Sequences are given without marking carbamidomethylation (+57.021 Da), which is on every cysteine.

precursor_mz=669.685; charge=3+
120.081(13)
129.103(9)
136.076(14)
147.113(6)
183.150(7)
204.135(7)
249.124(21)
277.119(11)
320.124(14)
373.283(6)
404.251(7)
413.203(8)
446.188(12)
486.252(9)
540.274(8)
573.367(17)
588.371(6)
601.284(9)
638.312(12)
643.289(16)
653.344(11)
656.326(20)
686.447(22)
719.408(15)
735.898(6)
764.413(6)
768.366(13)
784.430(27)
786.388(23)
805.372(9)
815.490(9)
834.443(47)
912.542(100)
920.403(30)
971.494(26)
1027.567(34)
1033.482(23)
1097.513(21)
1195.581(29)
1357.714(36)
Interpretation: EFYPLSDKDPELAELLK, very strong, 99%
Formula: C93H143N19O30 | Intensity explained: 52% | Backbone bonds with an ion: 11 of 16 | Stretches of unproven order: E1-F2, S6-K8, A13-E14
Fragment annotation:
120.081(13) (Imm-F)
129.103(9) (y1-H2O)
136.076(14) (Imm-Y)
147.113(6) (y1)
183.150(7) (unassigned)
204.135(7) (unassigned)
249.124(21) (a2)
277.119(11) (b2)
320.124(14) (unassigned)
373.283(6) (y3)
404.251(7) (unassigned)
413.203(8) (internal-PLSD)
446.188(12) (internal-SDKD)
486.252(9) (unassigned)
540.274(8) (unassigned)
573.367(17) (y5)
588.371(6) (unassigned)
601.284(9) (unassigned)
638.312(12) (unassigned)
643.289(16) (unassigned)
653.344(11) (unassigned)
656.326(20) (internal-PLSDKD)
686.447(22) (y6)
719.408(15) (unassigned)
735.898(6) (y13^2)
764.413(6) (unassigned)
768.366(13) (unassigned)
784.430(27) (y14^2)
786.388(23) (unassigned)
805.372(9) (unassigned)
815.490(9) (y7)
834.443(47) (unassigned)
912.542(100) (y8)
920.403(30) (unassigned)
971.494(26) (unassigned)
1027.567(34) (y9)
1033.482(23) (unassigned)
1097.513(21) (unassigned)
1195.581(29) (unassigned)
1357.714(36) (y12)

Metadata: Species listed for the study: Homo sapiens and Toxoplasma gondii RH. The sample: strain: RH AP2XII-1 mAID / AP2XI-2 mAID; material: infected human foreskin fibroblast cells; genotype: AP2XII-1 and AP2XI-2 conditional double knockdown (auxin-inducible degron); treatment: indole-3-acetic acid (AP2 depletion); time: 48 h; medium: DMEM with 10% fetal bovine serum. Proteolysis: trypsin. Measured on Q Exactive HF.